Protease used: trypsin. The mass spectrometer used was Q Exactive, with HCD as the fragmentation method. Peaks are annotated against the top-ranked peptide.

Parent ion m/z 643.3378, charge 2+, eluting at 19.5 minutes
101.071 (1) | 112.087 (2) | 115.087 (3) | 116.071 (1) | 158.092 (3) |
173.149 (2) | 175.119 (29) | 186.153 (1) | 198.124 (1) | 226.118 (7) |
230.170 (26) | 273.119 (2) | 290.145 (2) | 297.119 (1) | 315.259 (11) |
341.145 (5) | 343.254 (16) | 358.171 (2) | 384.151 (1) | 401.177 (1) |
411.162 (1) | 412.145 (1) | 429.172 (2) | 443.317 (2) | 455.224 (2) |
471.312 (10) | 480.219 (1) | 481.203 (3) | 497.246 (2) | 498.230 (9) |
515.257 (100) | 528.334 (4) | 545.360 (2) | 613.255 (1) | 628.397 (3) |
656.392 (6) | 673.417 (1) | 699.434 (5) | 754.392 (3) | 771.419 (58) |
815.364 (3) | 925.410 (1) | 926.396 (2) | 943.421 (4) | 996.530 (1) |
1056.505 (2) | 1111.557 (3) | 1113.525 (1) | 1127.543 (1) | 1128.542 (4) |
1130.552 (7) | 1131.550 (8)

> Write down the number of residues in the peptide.
Residues: 9.

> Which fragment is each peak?
- y1 +R, 175.119
- y2 +D, 290.145
- y4 +PQ, 515.257
- y7 +GQD, 815.364
- y8 +Q, 943.421
- b1 +[+229.1629]-I, 343.254
- b2 +Q, 471.312
- b3 +G, 528.334
- b4 +Q, 656.392
- b5 +D, 771.419
- b7 +PQ, 996.530
- b8 +D, 1111.557
- y1-17, 158.092
- y2-17, 273.119
- y3-17, 401.177
- y4-18, 497.246
- y4-17, 498.230
- y5-17, 613.255
- y8-18, 925.410
- y8-17, 926.396
- b5-17, 754.392
- a1, 315.259
- a2, 443.317
- a4, 628.397
- internal PQ-28, 198.124
- internal PQ, 226.118
- internal QDP, 341.145
- internal QGQD, 429.172
- imm Q, 101.071
- imm R-17, 112.087
- whole tag, 230.170

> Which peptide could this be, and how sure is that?
[+229.1629]-IQGQDPQDR
Match probability: 99%

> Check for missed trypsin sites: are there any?
There are none.

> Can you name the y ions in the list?
y1, y2, y4, y7 and y8.

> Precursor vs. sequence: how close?
Taking 643.3385 as the calculated m/z, the error equals -1.1 ppm.

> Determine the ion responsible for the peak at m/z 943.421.
m/z 943.421 is assigned as y8, that is, the last 8 residues (QGQDPQDR), charge 1+.